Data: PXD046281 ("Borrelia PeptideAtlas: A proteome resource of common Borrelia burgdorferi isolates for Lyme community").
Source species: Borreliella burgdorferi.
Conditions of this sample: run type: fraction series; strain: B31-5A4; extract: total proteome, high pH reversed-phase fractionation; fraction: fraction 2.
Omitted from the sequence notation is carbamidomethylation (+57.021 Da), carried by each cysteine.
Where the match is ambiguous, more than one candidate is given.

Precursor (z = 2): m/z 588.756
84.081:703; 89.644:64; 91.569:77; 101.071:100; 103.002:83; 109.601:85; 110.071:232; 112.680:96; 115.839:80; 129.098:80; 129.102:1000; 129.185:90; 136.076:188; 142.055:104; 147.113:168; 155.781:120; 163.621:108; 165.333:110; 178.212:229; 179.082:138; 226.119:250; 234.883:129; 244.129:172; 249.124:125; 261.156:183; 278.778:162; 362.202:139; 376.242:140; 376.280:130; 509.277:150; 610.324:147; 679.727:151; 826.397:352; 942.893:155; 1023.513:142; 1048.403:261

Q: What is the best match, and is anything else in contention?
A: {"KDNFMS[Phospho]LNK": 0.99}

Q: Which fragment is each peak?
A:
84.081: Imm-K-NH3
129.102: y1-H2O
147.113: y1
226.119: b2-H2O
244.129: b2
261.156: y2
1048.403: y8

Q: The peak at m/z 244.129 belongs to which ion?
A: m/z 244.129 is labelled b2, which refers to the first 2 residues (KD), charge 1+.

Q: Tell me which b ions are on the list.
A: b2.

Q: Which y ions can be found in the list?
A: y1, y2 and y8.